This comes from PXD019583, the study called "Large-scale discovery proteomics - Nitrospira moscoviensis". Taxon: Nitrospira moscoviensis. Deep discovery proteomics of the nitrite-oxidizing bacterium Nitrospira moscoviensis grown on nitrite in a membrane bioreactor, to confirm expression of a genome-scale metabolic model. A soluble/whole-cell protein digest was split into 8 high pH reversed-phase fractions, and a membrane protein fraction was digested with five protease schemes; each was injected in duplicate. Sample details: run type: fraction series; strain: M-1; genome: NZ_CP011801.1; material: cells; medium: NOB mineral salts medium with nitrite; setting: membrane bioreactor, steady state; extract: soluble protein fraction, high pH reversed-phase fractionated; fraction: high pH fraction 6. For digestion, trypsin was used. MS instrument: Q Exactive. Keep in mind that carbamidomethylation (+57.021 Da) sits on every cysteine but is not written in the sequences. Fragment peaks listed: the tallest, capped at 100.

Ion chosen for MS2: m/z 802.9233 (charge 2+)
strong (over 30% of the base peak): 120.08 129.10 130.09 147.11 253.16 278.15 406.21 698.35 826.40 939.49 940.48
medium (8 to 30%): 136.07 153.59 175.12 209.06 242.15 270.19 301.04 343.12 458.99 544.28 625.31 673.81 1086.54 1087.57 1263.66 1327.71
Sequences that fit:
- LRPESDGALFLGAMK (confidence 0.99)
Calculated monoisotopic mass: 1603.8392 Da
Explained intensity: 69%
Bonds covered: 8 of 14
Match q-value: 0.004
Protein match: Putative Nitrite oxidoreductase, alpha subunit (NITMOv2_4538, A0A0K2GJY5)
Organism: Nitrospira moscoviensis
Observed mass: 1603.832 Da
Peptide ends: one end was not made by the enzyme
Explained peaks:
ion	m/z
imm(F)	120.08
y1-H2O	129.10
y1-NH3	130.09
y1	147.11
int. GAL	242.15
b2-NH3	253.16
b2	270.19
y2	278.15
y4	406.21
b6	698.35
b8	826.40
b9	939.49
b10	1086.54
b13	1327.71